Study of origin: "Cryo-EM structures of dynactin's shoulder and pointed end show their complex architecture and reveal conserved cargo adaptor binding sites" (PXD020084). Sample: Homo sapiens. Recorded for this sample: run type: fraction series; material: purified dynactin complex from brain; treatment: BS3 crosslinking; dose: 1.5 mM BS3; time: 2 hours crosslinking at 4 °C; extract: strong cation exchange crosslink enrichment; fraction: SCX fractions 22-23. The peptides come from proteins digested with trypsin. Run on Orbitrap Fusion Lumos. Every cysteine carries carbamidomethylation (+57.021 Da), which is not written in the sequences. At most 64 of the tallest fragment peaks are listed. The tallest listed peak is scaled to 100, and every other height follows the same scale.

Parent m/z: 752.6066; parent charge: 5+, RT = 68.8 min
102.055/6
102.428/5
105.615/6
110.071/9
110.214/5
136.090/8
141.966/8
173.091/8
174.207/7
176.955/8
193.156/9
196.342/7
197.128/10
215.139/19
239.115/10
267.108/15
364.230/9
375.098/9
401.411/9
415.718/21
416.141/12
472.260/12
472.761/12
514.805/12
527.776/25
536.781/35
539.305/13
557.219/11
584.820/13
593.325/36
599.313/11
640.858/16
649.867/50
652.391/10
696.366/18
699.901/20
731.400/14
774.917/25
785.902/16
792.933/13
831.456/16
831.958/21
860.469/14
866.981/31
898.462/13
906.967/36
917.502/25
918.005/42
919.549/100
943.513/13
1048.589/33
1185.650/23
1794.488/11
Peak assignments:
| m/z | ion |
|---|---|
| 539.305 | y4 |
| 652.391 | y5 |
| 919.549 | y8 |
| 1048.589 | y9 |
| 731.400 | y12(2+) |
| 774.917 | y13(2+) |
| 831.456 | y14(2+) |
| 866.981 | y15(2+) |
| 917.502 | y16(2+) |
| 860.469 | b7 |
| 536.781 | b9(2+) |
| 1185.650 | b10 |
| 593.325 | b10(2+) |
| 649.867 | b11(2+) |
| 906.967 | b16(2+) |
| 136.090 | y2-17(2+) |
| 527.776 | b9-18(2+) |
| 584.820 | b10-17(2+) |
| 640.858 | b11-18(2+) |
| 898.462 | b16-17(2+) |
| 102.055 | a1 |
| 215.139 | a2 |
| 173.091 | int(TA) |
| 239.115 | int(HE-28) |
| 267.108 | int(HE) |
| 416.141 | int(GEND) |
| 110.071 | immonium H |
| 831.958 | y14(2+) M+1 |
| 918.005 | y16(2+) M+1 |
Putative peptide: ELPHLRNPDILVGENDLTALSYLHEPAVLHNLR
Posterior probability: 90%
Other possibilities: none close
Elemental formula: C168H268N48O50 | Precursor mass error: +1.7 ppm | Intensity explained: 72% | Bond coverage: 14 of 32 | Source protein: Unconventional myosin-Va (MYO5A, Q9Y4I1) | Protein positions: 58-90 | Precursor neutral mass: 3757.997 Da